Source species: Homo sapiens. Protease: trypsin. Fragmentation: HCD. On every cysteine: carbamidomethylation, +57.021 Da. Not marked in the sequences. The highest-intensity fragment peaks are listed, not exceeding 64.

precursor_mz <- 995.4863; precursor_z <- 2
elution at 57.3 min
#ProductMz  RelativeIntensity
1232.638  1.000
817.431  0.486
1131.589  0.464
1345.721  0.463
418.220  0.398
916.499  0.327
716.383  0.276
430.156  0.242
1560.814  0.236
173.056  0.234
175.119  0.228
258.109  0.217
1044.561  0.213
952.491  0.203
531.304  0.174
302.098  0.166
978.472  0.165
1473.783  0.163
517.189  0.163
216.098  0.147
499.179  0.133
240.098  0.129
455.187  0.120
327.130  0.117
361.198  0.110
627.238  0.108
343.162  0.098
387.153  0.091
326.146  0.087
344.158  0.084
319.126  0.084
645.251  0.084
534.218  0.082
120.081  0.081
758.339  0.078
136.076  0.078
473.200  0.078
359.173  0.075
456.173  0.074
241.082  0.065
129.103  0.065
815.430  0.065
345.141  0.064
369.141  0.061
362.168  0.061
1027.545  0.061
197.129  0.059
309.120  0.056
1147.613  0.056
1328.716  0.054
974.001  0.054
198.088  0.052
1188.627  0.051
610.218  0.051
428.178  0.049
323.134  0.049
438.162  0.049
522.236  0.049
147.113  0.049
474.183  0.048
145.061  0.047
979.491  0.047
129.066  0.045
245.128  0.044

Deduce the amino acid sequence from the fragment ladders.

Precursor neutral mass is 1988.958 Da (m/z 995.4863, charge state 2+).

From a start of water plus a proton (19.018), the y ions read from the C-terminal end:
y1 175.119: +156.101 = R
y2 361.198: +186.079 = W
y3 418.220: +57.022 = G
y4 531.304: +113.084 = L/I
y6 716.383: +185.079 = a gap that may be A + N, or G + Q (this step gives no order)
y7 817.431: +101.048 = T
y8 916.499: +99.068 = V
y9 1044.561: +128.062 = Q
y10 1131.589: +87.028 = S
y11 1232.638: +101.049 = T
y12 1345.721: +113.083 = L/I
y13 1473.783: +128.062 = Q
y14 1560.814: +87.031 = S
Step from the last y ion to MH+: 429.15 = an unread stretch

The b-ion series, read from the N-terminus, with a start of 1.007 (one proton):
b? 173.056: +172.049 = a gap that may be D + G (this step gives no order)
b? 302.098: +129.042 = E
b? 430.156: +128.058 = Q
b? 517.189: +87.033 = S
b? 645.251: +128.062 = Q

Result: (172.049 Da)EQSQLTSQVT(185.079 Da)LGWR, incomplete where a mass is shown. I and L are not distinguished.

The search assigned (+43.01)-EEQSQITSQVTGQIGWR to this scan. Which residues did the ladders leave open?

172.049 = (+43.01)-E (calculated 172.048)
185.079 = GQ (calculated 185.080)
Calculated mass 1988.955 Da; observed 1988.958 Da.

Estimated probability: 99%
Annotation: 145.061 a1 | 173.056 b1 | 175.119 y1 | 198.088 int. QS-H2O | 216.098 int. QS | 240.098 int. EQ-H2O | 258.109 int. EQ | 302.098 b2 | 326.146 int. QSQ-H2O | 327.130 int. EQS-H2O | 344.158 int. QSQ | 345.141 int. EQS | 361.198 y2 | 418.220 y3 | 430.156 b3 | 473.200 int. EQSQ | 499.179 b4-H2O | 517.189 b4 | 531.304 y4 | 627.238 b5-H2O | 645.251 b5 | 716.383 y6 | 817.431 y7 | 916.499 y8 | 1044.561 y9 | 1131.589 y10 | 1232.638 y11 | 1345.721 y12 | 1473.783 y13 | 1560.814 y14